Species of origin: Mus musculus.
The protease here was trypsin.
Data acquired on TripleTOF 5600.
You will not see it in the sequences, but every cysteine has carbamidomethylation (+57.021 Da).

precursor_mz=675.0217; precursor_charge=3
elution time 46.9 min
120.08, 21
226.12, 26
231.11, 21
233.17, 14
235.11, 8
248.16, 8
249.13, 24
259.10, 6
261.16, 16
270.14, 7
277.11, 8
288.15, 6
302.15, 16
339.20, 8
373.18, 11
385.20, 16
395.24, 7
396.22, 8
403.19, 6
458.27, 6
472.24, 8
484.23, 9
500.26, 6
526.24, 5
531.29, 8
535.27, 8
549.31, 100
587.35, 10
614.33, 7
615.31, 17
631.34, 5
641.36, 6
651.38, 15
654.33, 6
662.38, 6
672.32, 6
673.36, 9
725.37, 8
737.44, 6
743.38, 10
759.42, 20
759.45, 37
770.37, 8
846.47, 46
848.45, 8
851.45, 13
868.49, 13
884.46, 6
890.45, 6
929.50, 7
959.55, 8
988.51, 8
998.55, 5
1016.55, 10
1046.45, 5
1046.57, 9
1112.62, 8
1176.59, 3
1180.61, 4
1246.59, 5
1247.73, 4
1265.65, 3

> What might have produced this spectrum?
EFPQLGAFSSLSPIPGFTK [secure]

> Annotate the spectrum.
120.08,imm. F
226.12,PQ internal
235.11,FS internal
248.16,y2+
249.13,a2+
277.11,b2+
302.15,PGF internal
339.20,PQL internal
395.24,y3+
396.22,PQLG internal
403.19,PGFT internal
531.29,y5-H2O+
549.31,y5+
614.33,PQLGAF internal
615.31,b5+
654.33,b6-H2O+
662.38,y6+
672.32,b6+
725.37,b7-H2O+
743.38,b7+
759.45,y7+
846.47,y8+
890.45,b8+
959.55,y9+
1046.57,y10+
1246.59,b12-H2O+

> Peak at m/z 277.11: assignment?
Identity of m/z 277.11: b2+ - the first 2 residues (EF), charge 1+.

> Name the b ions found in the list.
b2, b5, b6, b7 and b8.